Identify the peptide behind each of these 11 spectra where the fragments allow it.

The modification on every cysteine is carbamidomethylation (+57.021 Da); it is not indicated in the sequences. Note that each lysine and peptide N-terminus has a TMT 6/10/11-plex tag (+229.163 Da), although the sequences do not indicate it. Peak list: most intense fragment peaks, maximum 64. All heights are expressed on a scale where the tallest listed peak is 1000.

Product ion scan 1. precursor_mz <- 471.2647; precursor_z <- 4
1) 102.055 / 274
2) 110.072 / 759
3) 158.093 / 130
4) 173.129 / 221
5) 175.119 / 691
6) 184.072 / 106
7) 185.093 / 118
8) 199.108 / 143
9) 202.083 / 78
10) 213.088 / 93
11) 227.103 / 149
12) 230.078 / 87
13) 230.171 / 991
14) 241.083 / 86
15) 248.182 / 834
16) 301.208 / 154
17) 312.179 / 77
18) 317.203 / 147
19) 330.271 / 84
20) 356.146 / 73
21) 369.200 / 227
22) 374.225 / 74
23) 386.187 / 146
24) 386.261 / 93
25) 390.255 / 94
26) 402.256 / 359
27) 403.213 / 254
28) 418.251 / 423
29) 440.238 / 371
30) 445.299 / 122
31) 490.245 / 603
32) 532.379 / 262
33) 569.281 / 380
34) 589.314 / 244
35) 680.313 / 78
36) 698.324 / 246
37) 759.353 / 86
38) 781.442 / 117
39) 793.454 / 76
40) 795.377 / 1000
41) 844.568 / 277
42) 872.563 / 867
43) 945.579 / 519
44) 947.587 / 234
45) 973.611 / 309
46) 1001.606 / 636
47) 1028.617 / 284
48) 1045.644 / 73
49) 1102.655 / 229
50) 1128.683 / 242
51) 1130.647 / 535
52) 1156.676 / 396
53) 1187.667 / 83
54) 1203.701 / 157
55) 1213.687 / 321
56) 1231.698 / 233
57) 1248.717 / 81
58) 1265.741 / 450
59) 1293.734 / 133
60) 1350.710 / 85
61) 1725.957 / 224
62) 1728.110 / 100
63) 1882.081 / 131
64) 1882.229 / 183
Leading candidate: no confident match
Measured neutral mass: 1881.030 Da

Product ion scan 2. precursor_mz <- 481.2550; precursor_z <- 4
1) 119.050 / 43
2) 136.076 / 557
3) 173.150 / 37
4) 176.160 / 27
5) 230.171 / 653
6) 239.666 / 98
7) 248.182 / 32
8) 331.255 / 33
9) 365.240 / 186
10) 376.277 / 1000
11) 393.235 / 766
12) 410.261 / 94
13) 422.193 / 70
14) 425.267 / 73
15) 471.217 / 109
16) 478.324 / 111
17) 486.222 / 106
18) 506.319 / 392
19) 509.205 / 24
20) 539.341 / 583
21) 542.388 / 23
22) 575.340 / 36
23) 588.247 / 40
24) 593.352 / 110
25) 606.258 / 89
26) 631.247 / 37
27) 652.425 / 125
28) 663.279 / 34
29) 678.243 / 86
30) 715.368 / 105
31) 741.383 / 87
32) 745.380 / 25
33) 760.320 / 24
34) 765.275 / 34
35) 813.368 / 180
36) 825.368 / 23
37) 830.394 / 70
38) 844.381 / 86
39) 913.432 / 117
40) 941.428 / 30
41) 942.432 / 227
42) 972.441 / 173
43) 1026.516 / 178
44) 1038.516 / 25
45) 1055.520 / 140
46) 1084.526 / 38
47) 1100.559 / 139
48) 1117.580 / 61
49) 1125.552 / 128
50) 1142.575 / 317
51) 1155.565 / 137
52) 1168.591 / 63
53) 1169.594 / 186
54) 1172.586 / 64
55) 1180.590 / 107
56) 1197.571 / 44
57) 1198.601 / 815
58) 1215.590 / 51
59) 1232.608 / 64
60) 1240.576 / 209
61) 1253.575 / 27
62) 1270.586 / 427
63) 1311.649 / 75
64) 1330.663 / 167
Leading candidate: no reliable match
Measured neutral mass: 1920.991 Da

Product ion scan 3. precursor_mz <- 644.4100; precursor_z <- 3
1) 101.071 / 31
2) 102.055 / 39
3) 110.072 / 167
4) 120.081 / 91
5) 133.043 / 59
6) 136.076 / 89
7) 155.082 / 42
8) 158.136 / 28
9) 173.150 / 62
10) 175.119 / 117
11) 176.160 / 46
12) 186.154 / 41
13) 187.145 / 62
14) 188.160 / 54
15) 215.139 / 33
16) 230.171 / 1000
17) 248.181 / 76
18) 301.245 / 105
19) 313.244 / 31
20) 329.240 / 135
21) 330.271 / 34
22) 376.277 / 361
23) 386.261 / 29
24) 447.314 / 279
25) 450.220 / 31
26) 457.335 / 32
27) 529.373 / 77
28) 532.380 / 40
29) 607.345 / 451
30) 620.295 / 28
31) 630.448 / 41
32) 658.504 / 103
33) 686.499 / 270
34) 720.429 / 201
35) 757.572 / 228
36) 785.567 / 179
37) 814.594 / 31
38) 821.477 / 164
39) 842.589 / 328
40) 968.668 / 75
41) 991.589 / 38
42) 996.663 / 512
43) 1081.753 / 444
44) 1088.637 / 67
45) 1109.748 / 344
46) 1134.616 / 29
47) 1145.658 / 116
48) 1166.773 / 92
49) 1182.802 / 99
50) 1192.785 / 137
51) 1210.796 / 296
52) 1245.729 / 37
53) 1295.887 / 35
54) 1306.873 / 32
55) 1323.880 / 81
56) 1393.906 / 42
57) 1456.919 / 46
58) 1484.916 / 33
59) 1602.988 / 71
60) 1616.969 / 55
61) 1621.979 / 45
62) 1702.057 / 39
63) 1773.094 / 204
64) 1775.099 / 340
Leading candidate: no peptide assigned
Measured neutral mass: 1930.208 Da

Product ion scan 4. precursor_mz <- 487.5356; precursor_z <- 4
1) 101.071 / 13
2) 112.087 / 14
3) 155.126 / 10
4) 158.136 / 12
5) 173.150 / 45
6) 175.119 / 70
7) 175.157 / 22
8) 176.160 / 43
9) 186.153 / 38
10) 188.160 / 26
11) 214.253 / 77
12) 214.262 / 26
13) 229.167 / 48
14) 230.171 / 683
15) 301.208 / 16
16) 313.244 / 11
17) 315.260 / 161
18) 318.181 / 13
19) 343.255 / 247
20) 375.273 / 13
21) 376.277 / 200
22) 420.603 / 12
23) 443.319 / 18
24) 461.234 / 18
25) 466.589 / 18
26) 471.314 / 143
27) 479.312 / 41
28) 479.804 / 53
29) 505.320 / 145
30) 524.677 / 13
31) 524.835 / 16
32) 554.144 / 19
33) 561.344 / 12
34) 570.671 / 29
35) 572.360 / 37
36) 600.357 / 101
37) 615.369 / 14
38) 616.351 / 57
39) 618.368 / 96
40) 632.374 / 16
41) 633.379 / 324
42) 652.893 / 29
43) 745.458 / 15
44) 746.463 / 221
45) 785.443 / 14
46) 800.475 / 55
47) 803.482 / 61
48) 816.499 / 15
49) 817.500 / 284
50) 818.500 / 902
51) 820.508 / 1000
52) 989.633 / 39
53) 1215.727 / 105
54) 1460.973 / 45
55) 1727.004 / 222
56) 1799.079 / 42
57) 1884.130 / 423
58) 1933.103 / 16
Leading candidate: no confident match
Measured neutral mass: 1946.113 Da

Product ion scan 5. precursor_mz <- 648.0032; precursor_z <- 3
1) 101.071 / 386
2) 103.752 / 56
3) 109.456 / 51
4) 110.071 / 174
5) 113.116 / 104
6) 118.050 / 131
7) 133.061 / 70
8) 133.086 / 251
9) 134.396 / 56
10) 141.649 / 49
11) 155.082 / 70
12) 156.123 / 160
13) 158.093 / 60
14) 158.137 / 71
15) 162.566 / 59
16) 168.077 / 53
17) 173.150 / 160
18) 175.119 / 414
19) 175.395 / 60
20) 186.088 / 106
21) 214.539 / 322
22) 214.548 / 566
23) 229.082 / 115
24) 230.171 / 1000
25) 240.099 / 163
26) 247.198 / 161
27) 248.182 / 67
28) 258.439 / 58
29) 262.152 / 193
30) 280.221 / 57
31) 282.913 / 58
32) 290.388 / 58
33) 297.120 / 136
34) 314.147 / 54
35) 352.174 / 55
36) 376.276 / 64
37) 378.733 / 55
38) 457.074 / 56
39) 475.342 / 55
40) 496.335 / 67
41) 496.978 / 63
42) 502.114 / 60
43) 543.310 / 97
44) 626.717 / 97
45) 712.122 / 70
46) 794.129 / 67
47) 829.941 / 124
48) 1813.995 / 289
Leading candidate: no confident match
Measured neutral mass: 1940.988 Da

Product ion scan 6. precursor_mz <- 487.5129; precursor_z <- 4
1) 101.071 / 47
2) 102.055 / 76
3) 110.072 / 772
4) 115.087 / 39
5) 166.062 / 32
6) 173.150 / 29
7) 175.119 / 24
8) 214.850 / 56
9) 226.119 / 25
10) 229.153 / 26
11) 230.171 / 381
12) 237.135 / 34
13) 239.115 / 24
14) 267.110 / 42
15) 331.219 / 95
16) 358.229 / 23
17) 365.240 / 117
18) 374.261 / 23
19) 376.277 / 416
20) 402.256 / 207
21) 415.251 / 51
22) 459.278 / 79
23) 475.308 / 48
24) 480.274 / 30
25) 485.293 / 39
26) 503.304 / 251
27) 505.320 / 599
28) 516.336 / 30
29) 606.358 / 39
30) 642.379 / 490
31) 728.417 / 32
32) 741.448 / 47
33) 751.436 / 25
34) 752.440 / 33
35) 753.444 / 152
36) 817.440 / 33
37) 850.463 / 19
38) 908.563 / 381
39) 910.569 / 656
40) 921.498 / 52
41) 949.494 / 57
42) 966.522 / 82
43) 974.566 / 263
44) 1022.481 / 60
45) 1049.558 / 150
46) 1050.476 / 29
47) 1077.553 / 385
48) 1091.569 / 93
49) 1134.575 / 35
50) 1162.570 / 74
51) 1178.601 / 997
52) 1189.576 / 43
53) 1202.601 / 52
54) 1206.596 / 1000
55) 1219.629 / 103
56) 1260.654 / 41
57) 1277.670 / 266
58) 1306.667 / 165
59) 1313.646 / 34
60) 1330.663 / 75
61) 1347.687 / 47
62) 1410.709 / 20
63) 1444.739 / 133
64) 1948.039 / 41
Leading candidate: none found
Measured neutral mass: 1946.022 Da

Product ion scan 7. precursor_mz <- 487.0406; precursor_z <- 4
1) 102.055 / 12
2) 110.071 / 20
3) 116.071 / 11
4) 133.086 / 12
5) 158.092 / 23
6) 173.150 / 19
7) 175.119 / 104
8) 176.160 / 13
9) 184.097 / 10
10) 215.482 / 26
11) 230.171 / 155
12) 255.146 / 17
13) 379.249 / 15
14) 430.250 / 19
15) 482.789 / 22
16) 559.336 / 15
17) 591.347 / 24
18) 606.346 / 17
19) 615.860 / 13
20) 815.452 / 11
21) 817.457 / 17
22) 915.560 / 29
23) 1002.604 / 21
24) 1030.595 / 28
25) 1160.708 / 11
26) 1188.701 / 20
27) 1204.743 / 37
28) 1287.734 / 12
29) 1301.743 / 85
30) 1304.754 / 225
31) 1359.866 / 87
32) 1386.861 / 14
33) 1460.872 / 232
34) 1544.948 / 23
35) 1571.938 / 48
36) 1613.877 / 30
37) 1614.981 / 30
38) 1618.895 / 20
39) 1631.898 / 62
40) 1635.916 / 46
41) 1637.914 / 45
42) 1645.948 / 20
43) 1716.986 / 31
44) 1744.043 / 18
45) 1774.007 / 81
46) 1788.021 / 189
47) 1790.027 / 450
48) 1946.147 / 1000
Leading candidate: AEEGKGPSKAQR
Chance of being right: 75%
Measured neutral mass: 1944.133 Da
Peak labels:
102.06 → imm(E)
158.09 → y1-NH3
175.12 → y1
230.17 → tag ion
430.25 → b2
482.79 → prec-NH3++++
915.56 → y6
1002.60 → a6
1030.60 → b6
1386.86 → y9
1571.94 → b9

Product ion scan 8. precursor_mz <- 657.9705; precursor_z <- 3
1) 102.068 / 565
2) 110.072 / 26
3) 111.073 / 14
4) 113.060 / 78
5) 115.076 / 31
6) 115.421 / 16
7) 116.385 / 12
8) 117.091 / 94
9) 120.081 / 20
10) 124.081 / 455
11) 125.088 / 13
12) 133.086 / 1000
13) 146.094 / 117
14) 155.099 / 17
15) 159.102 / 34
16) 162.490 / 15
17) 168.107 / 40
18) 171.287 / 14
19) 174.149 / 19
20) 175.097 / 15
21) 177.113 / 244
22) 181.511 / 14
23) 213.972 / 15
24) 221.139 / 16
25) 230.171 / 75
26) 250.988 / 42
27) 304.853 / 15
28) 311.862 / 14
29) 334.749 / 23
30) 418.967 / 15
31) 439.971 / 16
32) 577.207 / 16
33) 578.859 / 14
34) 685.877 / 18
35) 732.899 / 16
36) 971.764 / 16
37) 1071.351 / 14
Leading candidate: unassigned
Measured neutral mass: 1970.890 Da

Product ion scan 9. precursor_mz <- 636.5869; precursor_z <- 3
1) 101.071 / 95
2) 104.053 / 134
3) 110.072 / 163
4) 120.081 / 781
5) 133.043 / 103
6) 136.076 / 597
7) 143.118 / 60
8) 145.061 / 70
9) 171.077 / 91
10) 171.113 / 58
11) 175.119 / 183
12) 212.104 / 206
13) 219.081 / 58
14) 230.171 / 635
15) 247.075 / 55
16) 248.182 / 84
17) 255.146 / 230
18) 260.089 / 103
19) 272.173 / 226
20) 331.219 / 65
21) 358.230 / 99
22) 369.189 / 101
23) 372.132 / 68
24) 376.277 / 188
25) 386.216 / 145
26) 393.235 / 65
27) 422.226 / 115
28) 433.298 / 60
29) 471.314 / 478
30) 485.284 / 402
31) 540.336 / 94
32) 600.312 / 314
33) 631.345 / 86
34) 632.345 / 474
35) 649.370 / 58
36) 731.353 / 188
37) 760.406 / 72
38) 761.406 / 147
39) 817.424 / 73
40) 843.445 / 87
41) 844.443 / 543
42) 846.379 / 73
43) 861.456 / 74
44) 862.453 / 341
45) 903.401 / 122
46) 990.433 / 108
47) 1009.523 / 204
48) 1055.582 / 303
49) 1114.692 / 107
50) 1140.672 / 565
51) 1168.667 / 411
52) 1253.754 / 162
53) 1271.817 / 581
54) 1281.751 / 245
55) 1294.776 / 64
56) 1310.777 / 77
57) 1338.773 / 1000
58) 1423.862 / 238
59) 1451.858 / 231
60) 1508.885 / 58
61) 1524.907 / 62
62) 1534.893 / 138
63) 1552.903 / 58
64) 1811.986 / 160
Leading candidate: unassigned
Measured neutral mass: 1906.739 Da

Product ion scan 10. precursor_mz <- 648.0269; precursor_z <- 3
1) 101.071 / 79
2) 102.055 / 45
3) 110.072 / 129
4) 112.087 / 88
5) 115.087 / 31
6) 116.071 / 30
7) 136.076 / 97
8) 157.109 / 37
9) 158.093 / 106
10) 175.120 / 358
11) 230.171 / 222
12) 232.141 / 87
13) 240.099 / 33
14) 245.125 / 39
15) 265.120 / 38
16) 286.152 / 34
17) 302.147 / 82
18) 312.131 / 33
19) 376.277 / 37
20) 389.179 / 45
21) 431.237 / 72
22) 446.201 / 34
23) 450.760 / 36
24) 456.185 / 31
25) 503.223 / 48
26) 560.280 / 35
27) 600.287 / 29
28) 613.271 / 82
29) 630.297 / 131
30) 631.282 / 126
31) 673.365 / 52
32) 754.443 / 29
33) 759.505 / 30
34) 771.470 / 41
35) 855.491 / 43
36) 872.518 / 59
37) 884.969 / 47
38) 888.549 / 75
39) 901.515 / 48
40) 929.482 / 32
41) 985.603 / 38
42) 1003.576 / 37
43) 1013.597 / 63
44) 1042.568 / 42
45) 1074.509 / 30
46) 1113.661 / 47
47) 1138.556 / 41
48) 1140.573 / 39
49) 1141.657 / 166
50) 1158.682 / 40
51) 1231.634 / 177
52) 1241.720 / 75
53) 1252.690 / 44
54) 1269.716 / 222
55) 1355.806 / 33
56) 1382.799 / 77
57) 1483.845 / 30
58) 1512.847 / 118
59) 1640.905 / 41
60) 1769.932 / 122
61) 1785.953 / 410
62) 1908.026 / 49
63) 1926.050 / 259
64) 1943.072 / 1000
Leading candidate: no peptide assigned
Measured neutral mass: 1941.059 Da

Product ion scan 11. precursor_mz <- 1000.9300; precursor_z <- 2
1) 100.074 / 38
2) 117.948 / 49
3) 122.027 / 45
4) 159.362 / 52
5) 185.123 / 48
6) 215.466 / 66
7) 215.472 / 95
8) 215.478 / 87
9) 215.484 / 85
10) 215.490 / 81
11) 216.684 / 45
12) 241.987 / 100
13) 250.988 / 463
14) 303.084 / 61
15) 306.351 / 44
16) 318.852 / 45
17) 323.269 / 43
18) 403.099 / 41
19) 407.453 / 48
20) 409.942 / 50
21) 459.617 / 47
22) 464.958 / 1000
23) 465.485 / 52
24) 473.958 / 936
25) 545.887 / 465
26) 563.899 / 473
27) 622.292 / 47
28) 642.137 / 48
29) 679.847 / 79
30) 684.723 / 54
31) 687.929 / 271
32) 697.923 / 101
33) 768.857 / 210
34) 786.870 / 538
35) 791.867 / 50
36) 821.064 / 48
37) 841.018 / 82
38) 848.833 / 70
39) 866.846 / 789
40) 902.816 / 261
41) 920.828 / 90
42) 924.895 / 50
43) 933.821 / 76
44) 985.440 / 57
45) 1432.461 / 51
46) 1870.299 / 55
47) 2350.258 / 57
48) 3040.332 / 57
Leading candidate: unassigned
Measured neutral mass: 1999.845 Da

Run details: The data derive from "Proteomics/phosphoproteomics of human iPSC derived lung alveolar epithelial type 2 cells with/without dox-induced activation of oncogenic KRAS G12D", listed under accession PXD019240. The sample was sourced from Homo sapiens. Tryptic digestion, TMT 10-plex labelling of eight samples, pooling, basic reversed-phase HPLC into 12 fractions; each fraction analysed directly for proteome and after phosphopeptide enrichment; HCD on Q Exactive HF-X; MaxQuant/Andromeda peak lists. Digestion was done with trypsin. The instrument in this experiment was Q Exactive HF-X. Fragment m/z values are singly charged equivalents where a charge could be assigned, and as recorded otherwise.